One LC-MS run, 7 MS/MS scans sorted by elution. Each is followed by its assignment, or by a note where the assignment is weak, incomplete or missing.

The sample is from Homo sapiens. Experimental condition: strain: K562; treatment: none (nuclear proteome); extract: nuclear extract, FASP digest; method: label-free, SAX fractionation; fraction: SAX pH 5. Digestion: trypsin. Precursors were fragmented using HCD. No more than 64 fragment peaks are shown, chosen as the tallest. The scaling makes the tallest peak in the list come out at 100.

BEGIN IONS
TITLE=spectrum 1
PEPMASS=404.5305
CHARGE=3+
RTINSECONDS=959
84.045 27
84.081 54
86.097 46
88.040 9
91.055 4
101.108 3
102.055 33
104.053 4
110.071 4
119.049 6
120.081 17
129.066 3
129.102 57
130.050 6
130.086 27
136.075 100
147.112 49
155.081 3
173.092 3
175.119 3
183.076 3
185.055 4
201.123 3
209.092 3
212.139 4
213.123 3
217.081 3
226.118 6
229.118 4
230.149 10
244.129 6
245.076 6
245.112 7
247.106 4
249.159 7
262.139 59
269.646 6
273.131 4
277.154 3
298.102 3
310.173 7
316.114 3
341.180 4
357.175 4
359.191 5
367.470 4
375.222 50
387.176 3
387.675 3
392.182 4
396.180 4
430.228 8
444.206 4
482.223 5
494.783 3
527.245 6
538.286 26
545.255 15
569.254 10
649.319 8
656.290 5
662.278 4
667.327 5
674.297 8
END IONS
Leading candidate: TKEADEYLDK
Est. probability: 99%
Species: Homo sapiens
Fragment assignments: 84.045 (imm. E-H2O); 84.081 (imm. K-NH3); 86.097 (imm. L/I); 88.040 (imm. D); 101.108 (imm. K); 102.055 (imm. E); 129.102 (y1-H2O); 130.086 (y1-NH3); 136.075 (imm. Y); 147.112 (y1); 201.123 (int LD-CO); 212.139 (b2-H2O); 213.123 (b2-NH3); 217.081 (int DE-CO); 229.118 (int LD); 230.149 (b2); 244.129 (y2-H2O); 245.076 (int DE); 245.112 (y2-NH3); 249.159 (int YL-CO); 262.139 (y2); 269.646 (y4²⁺); 273.131 (b5²⁺); 277.154 (int YL); 298.102 (int EAD-H2O); 316.114 (int EAD); 341.180 (b3-H2O); 359.191 (b3); 375.222 (y3); 392.182 (int YLD); 430.228 (b4); 444.206 (int KEAD); 527.245 (b5-H2O); 538.286 (y4); 545.255 (b5); 649.319 (y5-H2O); 656.290 (b6-H2O); 667.327 (y5); 674.297 (b6)

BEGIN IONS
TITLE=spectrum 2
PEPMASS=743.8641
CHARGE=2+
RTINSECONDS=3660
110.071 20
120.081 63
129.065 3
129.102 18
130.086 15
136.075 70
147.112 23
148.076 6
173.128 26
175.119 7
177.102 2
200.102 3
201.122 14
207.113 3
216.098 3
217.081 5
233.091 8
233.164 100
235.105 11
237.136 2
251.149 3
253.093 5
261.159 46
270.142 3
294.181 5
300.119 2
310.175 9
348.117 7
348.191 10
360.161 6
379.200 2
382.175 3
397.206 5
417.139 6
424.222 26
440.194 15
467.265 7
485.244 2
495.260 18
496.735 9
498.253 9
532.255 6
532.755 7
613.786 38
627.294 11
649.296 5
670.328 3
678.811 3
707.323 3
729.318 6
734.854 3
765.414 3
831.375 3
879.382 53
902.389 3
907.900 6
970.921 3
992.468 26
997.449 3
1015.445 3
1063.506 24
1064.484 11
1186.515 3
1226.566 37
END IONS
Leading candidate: FIYAIHDETSYK
Est. probability: 99%
Species: Homo sapiens
Fragment assignments: 110.071 (imm. H); 120.081 (imm. F); 129.102 (y1-H2O); 130.086 (y1-NH3); 136.075 (imm. Y); 147.112 (y1); 207.113 (int YA-CO); 233.164 (a2); 235.105 (int YA); 251.149 (int IH); 253.093 (int HD); 261.159 (b2); 310.175 (y2); 348.191 (int IYA); 379.200 (y3-H2O); 397.206 (y3); 424.222 (b3); 440.194 (y7²⁺); 467.265 (a4); 495.260 (b4); 496.735 (y8²⁺); 498.253 (y4); 532.255 (y9²⁺); 532.755 (y9²⁺+i); 613.786 (y10²⁺); 627.294 (y5); 670.328 (y11²⁺); 734.854 (parent-H2O²⁺); 879.382 (y7); 992.468 (y8); 1063.506 (y9); 1226.566 (y10)

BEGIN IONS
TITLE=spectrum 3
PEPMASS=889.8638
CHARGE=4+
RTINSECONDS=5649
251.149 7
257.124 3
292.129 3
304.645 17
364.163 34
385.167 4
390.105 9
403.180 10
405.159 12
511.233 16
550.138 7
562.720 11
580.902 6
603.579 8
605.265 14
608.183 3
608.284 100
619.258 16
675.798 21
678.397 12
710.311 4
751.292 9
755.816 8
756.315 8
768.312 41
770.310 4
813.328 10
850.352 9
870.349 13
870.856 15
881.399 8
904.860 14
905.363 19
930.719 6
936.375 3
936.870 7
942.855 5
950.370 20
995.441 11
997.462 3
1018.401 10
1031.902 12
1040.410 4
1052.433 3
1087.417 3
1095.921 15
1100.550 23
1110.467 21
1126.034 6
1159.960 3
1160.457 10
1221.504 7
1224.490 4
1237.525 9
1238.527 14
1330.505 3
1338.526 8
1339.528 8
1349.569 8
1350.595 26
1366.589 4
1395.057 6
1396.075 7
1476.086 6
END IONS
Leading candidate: SSSQWHHNC(cam)LIC(cam)DNC(cam)YQQQDNLC(cam)PFC(cam)GK
Est. probability: 99%
Species: Homo sapiens
Fragment assignments: 257.124 (int QQ); 292.129 (int YQ); 304.645 (y5²⁺); 364.163 (y3); 390.105 (int C(cam)DN); 405.159 (int C(cam)PF); 511.233 (y4); 550.138 (int C(cam)DNC(cam)); 562.720 (b9²⁺); 608.284 (y5); 619.258 (b10²⁺); 675.798 (b11²⁺); 751.292 (y6-NH3); 755.816 (b12²⁺); 756.315 (b12²⁺+i); 768.312 (y6); 813.328 (b13²⁺); 850.352 (b7); 870.349 (b14²⁺); 870.856 (b14²⁺+i); 881.399 (y7); 950.370 (b15²⁺); 995.441 (y8); 1031.902 (b16²⁺); 1087.417 (b17-NH3²⁺); 1095.921 (b17²⁺); 1110.467 (y9); 1159.960 (b18²⁺); 1160.457 (y18²⁺); 1221.504 (y10-NH3); 1237.525 (b10); 1238.527 (y10); 1338.526 (b21²⁺); 1349.569 (y11-NH3); 1350.595 (b11); 1366.589 (y11); 1395.057 (b22²⁺)

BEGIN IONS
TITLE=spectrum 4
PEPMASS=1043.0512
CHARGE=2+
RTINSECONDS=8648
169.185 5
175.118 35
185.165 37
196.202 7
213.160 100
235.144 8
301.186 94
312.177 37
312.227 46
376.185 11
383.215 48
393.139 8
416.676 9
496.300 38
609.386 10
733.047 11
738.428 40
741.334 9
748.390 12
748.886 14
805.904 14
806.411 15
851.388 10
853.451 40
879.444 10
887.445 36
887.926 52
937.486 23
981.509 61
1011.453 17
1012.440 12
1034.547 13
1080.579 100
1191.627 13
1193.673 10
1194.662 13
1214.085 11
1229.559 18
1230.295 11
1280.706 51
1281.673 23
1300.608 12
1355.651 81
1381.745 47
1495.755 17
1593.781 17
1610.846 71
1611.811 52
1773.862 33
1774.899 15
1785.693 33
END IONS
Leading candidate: VLVYNN(deam)TSIVQDEILAHR
Est. probability: 75%
Close rivals: VLVYN(deam)NTSIVQDEILAHR (confidence 20%)
Same sequence; the site is what is uncertain.
Species: Homo sapiens
Fragment assignments, taking the likeliest candidate: 175.118 (y1); 185.165 (a2); 213.160 (b2); 312.177 (y2); 312.227 (b3); 383.215 (y3); 393.139 (int YNN(deam)); 496.300 (y4); 609.386 (y5); 738.428 (y6); 748.886 (y13²⁺); 805.904 (y14²⁺); 806.411 (y14²⁺+i); 853.451 (y7); 887.445 (y15²⁺); 981.509 (y8); 1034.547 (parent-NH3²⁺); 1080.579 (y9); 1193.673 (y10); 1280.706 (y11); 1381.745 (y12); 1593.781 (y14-NH3); 1773.862 (y15)

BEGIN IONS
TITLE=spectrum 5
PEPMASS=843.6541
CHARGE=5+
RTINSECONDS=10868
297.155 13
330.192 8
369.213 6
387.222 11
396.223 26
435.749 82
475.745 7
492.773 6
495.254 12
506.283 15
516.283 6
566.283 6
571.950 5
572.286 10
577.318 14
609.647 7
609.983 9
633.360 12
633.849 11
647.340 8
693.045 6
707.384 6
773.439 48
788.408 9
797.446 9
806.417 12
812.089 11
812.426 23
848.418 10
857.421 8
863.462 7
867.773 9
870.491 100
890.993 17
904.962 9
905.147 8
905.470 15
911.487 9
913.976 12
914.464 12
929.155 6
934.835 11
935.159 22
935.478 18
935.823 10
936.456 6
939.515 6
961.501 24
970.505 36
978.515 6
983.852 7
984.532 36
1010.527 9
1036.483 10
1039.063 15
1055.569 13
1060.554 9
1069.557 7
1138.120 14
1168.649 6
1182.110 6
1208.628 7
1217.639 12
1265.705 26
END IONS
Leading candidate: HPISEELETPIKDSHLIPTPQAPSIAFPLANPPVAPHPR
Est. probability: 90%
Species: Homo sapiens
Fragment assignments: 297.155 (int PQA); 330.192 (b3-H2O); 369.213 (int APSI); 387.222 (y7²⁺); 396.223 (int PLAN); 435.749 (y8²⁺); 492.773 (y9²⁺); 495.254 (int PTPQA); 506.283 (y4); 516.283 (int PSIAF); 571.950 (b15³⁺); 572.286 (b15³⁺+i); 577.318 (y5); 609.647 (b16³⁺); 609.983 (b16³⁺+i); 633.360 (y12²⁺); 647.340 (b17³⁺); 693.045 (y20³⁺); 773.439 (y7); 788.408 (b21³⁺); 812.089 (b22³⁺); 812.426 (b22³⁺+i); 848.418 (b15-H2O²⁺); 857.421 (b15²⁺); 870.491 (y8); 890.993 (y17²⁺); 904.962 (b16-H2O²⁺); 905.470 (b16-H2O²⁺+i); 913.976 (b16²⁺); 934.835 (b26³⁺); 961.501 (b17-H2O²⁺); 970.505 (b17²⁺); 983.852 (b27³⁺); 984.532 (y9); 1010.527 (b18-NH3²⁺); 1036.483 (b9); 1039.063 (y20²⁺); 1055.569 (y10); 1060.554 (b19-H2O²⁺); 1069.557 (b19²⁺); 1138.120 (y22²⁺); 1168.649 (y11); 1182.110 (b21²⁺); 1208.628 (b22-H2O²⁺); 1217.639 (b22²⁺); 1265.705 (y12)

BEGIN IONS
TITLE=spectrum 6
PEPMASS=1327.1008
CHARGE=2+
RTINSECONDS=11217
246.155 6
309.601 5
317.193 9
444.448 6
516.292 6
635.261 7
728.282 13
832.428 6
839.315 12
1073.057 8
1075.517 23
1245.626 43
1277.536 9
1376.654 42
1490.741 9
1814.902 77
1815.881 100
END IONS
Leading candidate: FGSQC(cam)MQPNNIMGIENIC(cam)ELAAR
Est. probability: 90%
Species: Homo sapiens
Fragment assignments: 246.155 (y2); 317.193 (y3); 832.428 (y7); 839.315 (b7); 1075.517 (y9); 1245.626 (y11); 1277.536 (b11); 1376.654 (y12); 1814.902 (y16)

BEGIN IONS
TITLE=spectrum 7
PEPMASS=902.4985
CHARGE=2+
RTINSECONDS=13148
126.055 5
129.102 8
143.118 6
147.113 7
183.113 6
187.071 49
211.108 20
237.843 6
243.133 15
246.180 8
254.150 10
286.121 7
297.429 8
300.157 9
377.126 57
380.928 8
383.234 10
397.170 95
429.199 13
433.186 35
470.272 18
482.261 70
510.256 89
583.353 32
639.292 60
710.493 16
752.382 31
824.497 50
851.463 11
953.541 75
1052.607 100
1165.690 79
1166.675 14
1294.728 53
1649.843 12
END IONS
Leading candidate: (pyro)-QVEGIEIVELQLSHVK
Est. probability: 99%
Species: Homo sapiens
Fragment assignments: 129.102 (y1-H2O); 147.113 (y1); 183.113 (a2); 187.071 (int EG); 211.108 (b2); 243.133 (int IE); 246.180 (y2); 300.157 (int EGI); 383.234 (y3); 397.170 (b4); 429.199 (int EGIE); 470.272 (y4); 482.261 (a5); 510.256 (b5); 583.353 (y5); 639.292 (b6); 752.382 (b7); 824.497 (y7); 953.541 (y8); 1052.607 (y9); 1165.690 (y10); 1294.728 (y11)